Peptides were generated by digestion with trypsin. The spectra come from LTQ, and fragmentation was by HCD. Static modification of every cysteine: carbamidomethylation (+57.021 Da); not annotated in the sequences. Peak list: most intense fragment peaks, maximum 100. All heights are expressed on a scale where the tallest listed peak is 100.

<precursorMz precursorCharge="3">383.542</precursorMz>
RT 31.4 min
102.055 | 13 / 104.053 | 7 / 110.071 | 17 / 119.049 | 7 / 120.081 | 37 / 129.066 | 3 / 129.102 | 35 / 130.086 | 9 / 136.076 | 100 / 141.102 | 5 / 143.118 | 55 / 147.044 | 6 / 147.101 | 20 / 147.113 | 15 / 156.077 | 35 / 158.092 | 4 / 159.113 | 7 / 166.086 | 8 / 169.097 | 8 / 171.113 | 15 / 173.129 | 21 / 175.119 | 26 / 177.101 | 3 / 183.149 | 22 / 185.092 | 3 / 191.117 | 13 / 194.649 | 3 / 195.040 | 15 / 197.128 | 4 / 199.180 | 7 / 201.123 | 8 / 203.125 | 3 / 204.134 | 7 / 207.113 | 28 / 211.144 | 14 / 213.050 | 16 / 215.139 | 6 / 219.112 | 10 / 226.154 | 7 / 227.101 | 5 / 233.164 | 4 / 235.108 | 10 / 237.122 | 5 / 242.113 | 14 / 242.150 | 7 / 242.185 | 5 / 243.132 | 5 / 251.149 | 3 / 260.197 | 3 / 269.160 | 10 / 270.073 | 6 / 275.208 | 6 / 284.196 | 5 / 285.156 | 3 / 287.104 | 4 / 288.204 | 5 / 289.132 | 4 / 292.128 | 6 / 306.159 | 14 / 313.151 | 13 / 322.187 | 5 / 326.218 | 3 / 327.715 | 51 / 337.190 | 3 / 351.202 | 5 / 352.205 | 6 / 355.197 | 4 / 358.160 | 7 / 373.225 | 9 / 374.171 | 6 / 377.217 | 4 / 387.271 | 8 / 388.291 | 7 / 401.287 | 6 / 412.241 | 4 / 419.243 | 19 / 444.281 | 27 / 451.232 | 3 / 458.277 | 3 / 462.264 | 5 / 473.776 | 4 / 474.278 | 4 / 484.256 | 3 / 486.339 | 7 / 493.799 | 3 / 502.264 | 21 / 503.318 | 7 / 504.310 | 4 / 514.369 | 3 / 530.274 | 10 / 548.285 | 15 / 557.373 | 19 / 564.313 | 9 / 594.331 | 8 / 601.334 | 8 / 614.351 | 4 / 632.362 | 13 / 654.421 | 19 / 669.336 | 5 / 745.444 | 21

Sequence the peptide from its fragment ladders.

The precursor m/z of 383.542 at charge 3+ translates to a neutral mass of 1147.604 Da.

y ladder, starting at 19.018 for water plus a proton, read from the C-terminus:
y1 175.119: +156.101 = R
y2 306.159: +131.040 = M
y3 419.243: +113.084 = L/I
y4 548.285: +129.042 = E
From the last y ion up to MH+: 600.33 = residues not identified by this step

Series: b; read from: N-terminus; start: a proton (1.007):
b2 226.154: +225.147 = a gap, perhaps K + P
b3 355.197: +129.043 = E
b4 502.264: +147.067 = F
b5 601.334: +99.070 = V

So far the sequence reads {225.147}EFVELMR, with masses in place of the unread parts. L = Leu or Ile.

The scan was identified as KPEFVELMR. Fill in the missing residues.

The gap of 225.147 is KP, calculated 225.148.
Calculated mass 1147.606 Da; observed 1147.604 Da.

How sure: secure, 99%
Fragment ions:
120.081: Imm-F
175.119: y1
502.264: b4
419.243: y3
548.285: y4
306.159: y2
102.055: Imm-E
530.274: y4-H2O
169.097: b3-H2O 2+
601.334: b5
226.154: b2
104.053: Imm-M
289.132: y2-NH3
355.197: b3
158.092: y1-NH3
337.190: b3-H2O
484.256: b4-H2O